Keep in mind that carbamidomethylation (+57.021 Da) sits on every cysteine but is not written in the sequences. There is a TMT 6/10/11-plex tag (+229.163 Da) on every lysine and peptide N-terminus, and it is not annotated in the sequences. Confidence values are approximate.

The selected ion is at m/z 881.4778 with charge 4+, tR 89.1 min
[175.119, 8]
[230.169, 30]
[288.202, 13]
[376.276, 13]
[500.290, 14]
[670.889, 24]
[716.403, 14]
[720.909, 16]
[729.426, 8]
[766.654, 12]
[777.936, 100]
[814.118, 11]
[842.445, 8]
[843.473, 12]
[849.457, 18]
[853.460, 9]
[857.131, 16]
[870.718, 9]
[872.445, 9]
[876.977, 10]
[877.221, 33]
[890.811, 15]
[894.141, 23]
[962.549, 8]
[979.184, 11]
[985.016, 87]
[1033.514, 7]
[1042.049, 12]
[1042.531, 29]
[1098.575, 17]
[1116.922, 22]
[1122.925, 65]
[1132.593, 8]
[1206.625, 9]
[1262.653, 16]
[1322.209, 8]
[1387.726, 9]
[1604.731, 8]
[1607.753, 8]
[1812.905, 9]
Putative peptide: SGLLAGDRLVEVN(deam)GENVEKETHQQVVSR (very likely, 90%)
Modifications: deamidation on N13
Precursor mass error: -0.6 ppm
Matched intensity: 67%
Bonds covered: 12 of 27
Neutral mass: 3521.882 Da
Order taken from the database: S1-D7, L9-E11, G14-E18, Q24-S27
Ion assignments:
y1 175.119
cleaved tag 230.169
b8++ 500.290
b11++ 670.889
y6 716.403
y10++ 720.909
b13++ 777.936
b19+++ 814.118
b7 843.473
y7 853.460
b20+++ 857.131
prec-H2O++++ 876.977
prec-NH3++++ 877.221
b21+++ 890.811
y21+++ 894.141
b23+++ 979.184
y15++ 985.016
b18++ 1042.049
y16++ 1042.531
b27+++ 1116.922
y20++ 1262.653

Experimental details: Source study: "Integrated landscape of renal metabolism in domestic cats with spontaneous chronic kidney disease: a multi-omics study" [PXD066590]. Taxonomy: Felis catus. Sample details: material: kidney cortex. Enzyme used for proteolysis: trypsin. Mass spectrometer: Orbitrap Fusion Lumos.